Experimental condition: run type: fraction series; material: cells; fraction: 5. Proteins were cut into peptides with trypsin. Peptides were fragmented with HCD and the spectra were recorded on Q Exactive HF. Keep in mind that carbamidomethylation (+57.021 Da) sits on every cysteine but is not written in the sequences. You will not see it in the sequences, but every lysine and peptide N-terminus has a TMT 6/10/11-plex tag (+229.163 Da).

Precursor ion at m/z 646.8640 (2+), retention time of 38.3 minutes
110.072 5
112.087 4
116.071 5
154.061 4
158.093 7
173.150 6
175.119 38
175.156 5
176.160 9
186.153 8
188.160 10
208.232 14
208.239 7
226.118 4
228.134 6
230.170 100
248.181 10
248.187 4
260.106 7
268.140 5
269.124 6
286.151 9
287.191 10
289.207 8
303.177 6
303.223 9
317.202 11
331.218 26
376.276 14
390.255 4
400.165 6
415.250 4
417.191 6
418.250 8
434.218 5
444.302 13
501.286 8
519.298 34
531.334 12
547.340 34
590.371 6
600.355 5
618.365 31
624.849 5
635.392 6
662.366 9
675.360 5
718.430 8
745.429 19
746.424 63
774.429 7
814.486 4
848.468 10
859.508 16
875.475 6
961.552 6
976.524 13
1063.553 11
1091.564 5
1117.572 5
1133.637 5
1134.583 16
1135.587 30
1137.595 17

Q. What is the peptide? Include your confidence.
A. STTVQLMQR
Match confidence: firm, 99%

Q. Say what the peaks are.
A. 112.087 imm. R-NH3, 158.093 y_1-NH3, 175.119 y_1, 230.170 intact tag, 286.151 y_2-NH3, 289.207 a_1, 303.177 y_2, 317.202 b_1, 390.255 a_2, 417.191 y_3-NH3, 418.250 b_2, 434.218 y_3, 501.286 b_3-H2O, 519.298 b_3, 590.371 a_4, 600.355 b_4-H2O, 618.365 b_4, 675.360 y_5, 718.430 a_5, 746.424 b_5, 774.429 y_6, 859.508 b_6, 875.475 y_7, 976.524 y_8
Likely co-fragmented peptide: TISVDGNK (2+, m/z 646.39): 376.276 y_1, 444.302 b_2, 531.334 b_3, 547.340 y_3, 662.366 y_4, 745.429 b_5, 848.468 y_6, 961.552 y_7